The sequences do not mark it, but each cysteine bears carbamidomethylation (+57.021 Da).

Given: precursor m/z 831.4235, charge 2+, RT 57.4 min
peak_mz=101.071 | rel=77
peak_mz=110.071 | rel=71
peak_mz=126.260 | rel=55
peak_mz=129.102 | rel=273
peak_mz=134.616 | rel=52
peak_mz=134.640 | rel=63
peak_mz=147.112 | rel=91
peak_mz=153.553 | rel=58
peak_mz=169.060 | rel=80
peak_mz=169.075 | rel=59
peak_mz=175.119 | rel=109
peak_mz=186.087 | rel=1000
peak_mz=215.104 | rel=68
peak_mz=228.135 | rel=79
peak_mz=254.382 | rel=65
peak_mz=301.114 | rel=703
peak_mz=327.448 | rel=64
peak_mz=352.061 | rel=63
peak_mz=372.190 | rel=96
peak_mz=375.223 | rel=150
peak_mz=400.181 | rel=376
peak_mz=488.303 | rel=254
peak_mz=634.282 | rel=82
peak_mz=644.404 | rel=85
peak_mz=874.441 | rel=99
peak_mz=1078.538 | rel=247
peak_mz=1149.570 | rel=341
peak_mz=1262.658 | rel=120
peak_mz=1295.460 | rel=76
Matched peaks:
y1	147.112
y3	375.223
y4	488.303
y6	644.404
y8	874.441
y10	1078.538
y11	1149.570
y12	1262.658
b2	186.087
b3	301.114
b4	400.181
y1-18	129.102
b2-17	169.060
a4	372.190
int DV	215.104
Assignment: NADVIAGFDDGVIVEK
ID confidence: secure, 99%
PTMs: none; Monoisotopic mass: 1660.8308 Da; Precursor mass error: +1.0 ppm; Backbone bonds with an ion: 10 of 15; Protein: ATP-dependent translocase ABCB1 (ABCB1, P08183); Residues: 594-609; Measured neutral mass: 1660.832 Da; Order not fixed by the main ion series: N1-A2, G7-F8, G11-V12, V14-E15

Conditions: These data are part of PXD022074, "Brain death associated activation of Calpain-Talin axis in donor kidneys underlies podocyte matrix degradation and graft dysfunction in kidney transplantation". Sample source (organism): Homo sapiens. Recorded for this sample: run type: fraction series; material: kidney cortex biopsy, pooled; fraction: gel slice 06. The digesting enzyme was trypsin. MS used: Q Exactive HF.